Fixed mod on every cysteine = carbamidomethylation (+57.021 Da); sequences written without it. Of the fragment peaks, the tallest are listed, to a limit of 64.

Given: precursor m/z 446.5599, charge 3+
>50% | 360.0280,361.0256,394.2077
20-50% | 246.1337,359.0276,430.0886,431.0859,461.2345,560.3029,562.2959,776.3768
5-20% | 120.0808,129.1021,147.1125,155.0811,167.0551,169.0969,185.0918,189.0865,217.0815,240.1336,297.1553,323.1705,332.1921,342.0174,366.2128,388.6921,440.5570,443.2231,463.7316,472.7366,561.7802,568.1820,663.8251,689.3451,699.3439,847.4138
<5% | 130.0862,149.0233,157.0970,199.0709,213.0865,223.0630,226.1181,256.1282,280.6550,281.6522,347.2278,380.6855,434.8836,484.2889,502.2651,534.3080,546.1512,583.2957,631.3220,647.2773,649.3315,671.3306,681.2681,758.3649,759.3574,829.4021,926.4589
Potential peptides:
- PGPAAPASEVEGQK (0.99)
Mods: none; Formula: C57H92N16O21; Monoisotopic mass: 1336.6623 Da; Error: -3.3 ppm; Backbone bonds with an ion: 10 of 13; Species: Homo sapiens; Measured neutral mass: 1336.658 Da; Residues the ladder does not order: P1-G2, P3-A4, G12-Q13
Peak identities: 129.1021: y1-H2O, 130.0862: y1-NH3, 147.1125: y1, 155.0811: b2, 169.0969: int(PA), 189.0865: int(SE-CO), 199.0709: int(SE-H2O), 217.0815: int(SE), 226.1181: int(GPA), 240.1336: int(PAA), 256.1282: int(PAS), 280.6550: y5 2+, 297.1553: int(GPAA), 323.1705: b4, 332.1921: y3, 366.2128: a5, 388.6921: y7 2+, 394.2077: b5, 440.5570: parent-H2O 3+, 443.2231: y4-H2O, 461.2345: y4, 463.7316: y9-H2O 2+, 472.7366: y9 2+, 560.3029: y5, 562.2959: b7, 583.2957: y12-H2O 2+, 631.3220: b8-H2O, 649.3315: b8, 671.3306: y6-H2O, 689.3451: y6, 758.3649: y7-H2O, 759.3574: y7-NH3, 776.3768: y7, 829.4021: y8-H2O, 847.4138: y8, 926.4589: y9-H2O

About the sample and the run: Sample species: Homo sapiens. The fragments were produced by HCD.